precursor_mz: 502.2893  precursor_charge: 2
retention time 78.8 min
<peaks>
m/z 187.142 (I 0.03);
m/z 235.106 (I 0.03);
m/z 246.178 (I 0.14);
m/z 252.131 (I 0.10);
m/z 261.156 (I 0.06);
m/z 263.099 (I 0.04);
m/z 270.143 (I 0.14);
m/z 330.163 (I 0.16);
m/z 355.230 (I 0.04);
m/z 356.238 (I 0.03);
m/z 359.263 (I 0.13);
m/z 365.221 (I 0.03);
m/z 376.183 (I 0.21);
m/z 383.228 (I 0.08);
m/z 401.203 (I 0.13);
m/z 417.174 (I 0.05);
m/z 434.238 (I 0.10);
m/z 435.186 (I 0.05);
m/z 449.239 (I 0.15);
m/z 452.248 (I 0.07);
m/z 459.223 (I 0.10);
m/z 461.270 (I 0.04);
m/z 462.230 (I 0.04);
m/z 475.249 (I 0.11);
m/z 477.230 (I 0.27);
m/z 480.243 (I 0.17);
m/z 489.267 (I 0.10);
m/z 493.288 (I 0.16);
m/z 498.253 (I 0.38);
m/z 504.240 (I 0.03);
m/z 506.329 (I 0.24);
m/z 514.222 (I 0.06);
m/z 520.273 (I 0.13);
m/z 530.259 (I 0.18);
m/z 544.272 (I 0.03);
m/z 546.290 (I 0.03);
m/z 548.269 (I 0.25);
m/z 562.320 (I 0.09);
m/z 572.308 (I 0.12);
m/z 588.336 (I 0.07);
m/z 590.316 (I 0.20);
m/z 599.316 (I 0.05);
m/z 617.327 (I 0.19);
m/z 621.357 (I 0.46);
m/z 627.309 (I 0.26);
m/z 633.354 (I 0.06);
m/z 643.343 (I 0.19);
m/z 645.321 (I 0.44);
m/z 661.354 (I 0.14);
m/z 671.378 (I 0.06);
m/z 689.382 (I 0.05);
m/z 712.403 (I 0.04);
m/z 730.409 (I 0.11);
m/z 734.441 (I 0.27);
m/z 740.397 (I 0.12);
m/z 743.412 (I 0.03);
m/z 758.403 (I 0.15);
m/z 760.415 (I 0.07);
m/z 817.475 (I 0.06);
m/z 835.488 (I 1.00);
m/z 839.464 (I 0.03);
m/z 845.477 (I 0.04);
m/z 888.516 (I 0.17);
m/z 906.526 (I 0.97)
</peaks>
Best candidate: PATIDFIVK, very high
Chemical formula: C48H78N10O13
Monoisotopic mass: 1002.5750 Da
Error: -10.9 ppm
Bond coverage: 7 of 8
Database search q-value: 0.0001
Protein: Gastric triacylglycerol lipase (LIPF, P07098)
Location: 151-159
Observed mass: 1002.564 Da
Stretches of unproven order: V8-K9
What each peak is:
235.11 internal DF-CO
246.18 y2
252.13 b3-H2O
261.16 internal FI
263.10 internal DF
270.14 b3
330.16 internal TID
355.23 a4
359.26 y3
376.18 internal IDF
383.23 b4
401.20 internal ATID
475.25 internal DFIV
477.23 internal TIDF
480.24 b5-H2O
489.27 internal IDFI
493.29 prec-H2O²⁺
498.25 b5
506.33 y4
617.33 a6
621.36 y5
627.31 b6-H2O
645.32 b6
730.41 a7
734.44 y6
740.40 b7-H2O
758.40 b7
817.48 y7-H2O
835.49 y7
839.46 b8-H2O
888.52 y8-H2O
906.53 y8

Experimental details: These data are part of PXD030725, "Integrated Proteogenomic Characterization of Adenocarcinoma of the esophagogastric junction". Sample origin: Homo sapiens. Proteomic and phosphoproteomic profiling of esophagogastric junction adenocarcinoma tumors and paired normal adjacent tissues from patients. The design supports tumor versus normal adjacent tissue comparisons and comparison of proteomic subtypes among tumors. Conditions of this sample: material: esophagogastric junction tissue. Protease: trypsin. Source instrument: autoflex.